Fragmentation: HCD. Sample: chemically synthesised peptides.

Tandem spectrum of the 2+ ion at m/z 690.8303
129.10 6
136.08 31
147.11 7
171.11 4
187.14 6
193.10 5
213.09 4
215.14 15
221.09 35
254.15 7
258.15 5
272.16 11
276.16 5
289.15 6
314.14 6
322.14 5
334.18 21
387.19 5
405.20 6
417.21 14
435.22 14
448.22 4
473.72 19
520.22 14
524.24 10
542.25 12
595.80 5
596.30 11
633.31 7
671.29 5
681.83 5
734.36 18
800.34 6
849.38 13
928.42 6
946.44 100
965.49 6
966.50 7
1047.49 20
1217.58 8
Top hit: YGLTPDTLDEEK
Confidence: confident, 99%
Could also be: -
Modified residues: none; Chemical formula: C60H93N13O24
Ion assignments: 129.10: y1-H2O, 136.08: Y immonium, 147.11: y1, 171.11: GL internal, 187.14: LT-CO internal, 193.10: a2, 213.09: PD internal, 215.14: LT internal, 221.09: b2, 254.15: GLT-H2O internal, 258.15: y2-H2O, 272.16: GLT internal, 276.16: y2, 314.14: TPD internal, 334.18: b3, 387.19: y3-H2O, 405.20: y3, 417.21: b4-H2O, 435.22: b4, 473.72: y8(2+), 520.22: y4, 524.24: y9(2+), 542.25: PDTLD internal, 633.31: y5, 671.29: PDTLDE internal, 681.83: p-H2O(2+), 734.36: y6, 849.38: y7, 928.42: y8-H2O, 946.44: y8, 1047.49: y9, 1217.58: y11